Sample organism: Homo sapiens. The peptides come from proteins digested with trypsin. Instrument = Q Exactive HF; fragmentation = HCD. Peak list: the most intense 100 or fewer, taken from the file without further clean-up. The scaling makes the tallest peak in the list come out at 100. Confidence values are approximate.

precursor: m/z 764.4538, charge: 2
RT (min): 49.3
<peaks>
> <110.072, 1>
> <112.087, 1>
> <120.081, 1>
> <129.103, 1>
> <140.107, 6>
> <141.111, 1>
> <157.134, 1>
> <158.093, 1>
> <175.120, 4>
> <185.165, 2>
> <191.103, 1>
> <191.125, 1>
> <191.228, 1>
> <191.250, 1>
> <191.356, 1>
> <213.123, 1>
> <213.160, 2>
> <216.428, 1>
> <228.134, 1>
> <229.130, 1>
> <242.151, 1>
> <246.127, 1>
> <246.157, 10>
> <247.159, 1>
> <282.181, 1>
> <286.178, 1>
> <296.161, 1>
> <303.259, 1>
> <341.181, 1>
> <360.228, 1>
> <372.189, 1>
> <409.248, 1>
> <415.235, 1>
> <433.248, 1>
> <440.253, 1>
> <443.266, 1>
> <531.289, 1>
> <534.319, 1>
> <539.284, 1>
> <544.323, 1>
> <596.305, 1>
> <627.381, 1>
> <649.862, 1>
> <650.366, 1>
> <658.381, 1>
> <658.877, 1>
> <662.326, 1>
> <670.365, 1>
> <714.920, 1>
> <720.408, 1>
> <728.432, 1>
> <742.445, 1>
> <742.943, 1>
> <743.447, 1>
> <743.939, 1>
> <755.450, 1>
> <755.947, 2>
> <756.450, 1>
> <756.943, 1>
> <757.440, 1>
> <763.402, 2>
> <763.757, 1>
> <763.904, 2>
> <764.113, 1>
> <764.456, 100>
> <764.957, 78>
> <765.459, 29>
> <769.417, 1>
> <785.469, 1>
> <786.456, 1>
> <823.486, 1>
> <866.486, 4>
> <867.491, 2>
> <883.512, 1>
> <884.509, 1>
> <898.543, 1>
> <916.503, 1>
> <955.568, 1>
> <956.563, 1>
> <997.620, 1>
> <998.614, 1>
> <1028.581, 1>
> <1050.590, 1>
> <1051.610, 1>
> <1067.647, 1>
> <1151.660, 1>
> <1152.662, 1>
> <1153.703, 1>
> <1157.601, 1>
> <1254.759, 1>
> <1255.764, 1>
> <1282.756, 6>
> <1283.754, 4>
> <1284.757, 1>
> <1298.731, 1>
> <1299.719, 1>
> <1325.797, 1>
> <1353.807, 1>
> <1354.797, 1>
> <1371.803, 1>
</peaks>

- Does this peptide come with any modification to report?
  Yes, record propionylation on K5.

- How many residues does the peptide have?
  Length: 13 residues.

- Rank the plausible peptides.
  VIFTK[Propionyl]PVRGVEAR (0.90)

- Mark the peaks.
  175.120 -> y1; 246.157 -> y2; 531.289 -> y5; 786.456 -> y7; 883.512 -> y8; 1067.647 -> y9; 534.319 -> y9++; 658.381 -> y11++; 714.920 -> y12++; 213.160 -> b2; 360.228 -> b3; 742.445 -> b6; 997.620 -> b8; 1153.703 -> b10; 1282.756 -> b11; 1353.807 -> b12; 158.093 -> y1-NH3; 229.130 -> y2-NH3; 670.365 -> y6-NH3; 866.486 -> y8-NH3; 433.248 -> y8-H2O++; 1151.660 -> y10-NH3; 1298.731 -> y11-NH3; 649.862 -> y11-NH3++; 443.266 -> b4-H2O; 627.381 -> b5-H2O; 185.165 -> a2; 1254.759 -> a11; 1325.797 -> a12; 755.450 -> parent-H2O++; 755.947 -> parent-NH3++; 764.456 -> parent++; 282.181 -> internal K[Propionyl]P; 286.178 -> internal TK[Propionyl]; 112.087 -> Imm-R-NH3; 120.081 -> Imm-F; 247.159 -> y2 isotope; 650.366 -> y11-NH3++ isotope; 658.877 -> y11++ isotope; 743.447 -> b6 isotope; 756.450 -> parent-NH3++ isotope; 764.957 -> parent++ isotope; 765.459 -> parent++ 2nd isotope; 867.491 -> y8-NH3 isotope; 884.509 -> y8 isotope; 998.614 -> b8 isotope; 1152.662 -> y10-NH3 isotope; 1255.764 -> a11 isotope; 1283.754 -> b11 isotope; 1284.757 -> b11 2nd isotope

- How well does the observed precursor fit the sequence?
  A theoretical m/z of 764.4539 puts the error at -0.2 ppm.

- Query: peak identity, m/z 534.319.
  m/z: 534.319 | Ion: y9++ | Description: the last 9 residues (KPVRGVEAR), charge 2+

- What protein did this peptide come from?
  U5 small nuclear ribonucleoprotein TSSC4 (TSSC4, Q9Y5U2), residues 213 to 225.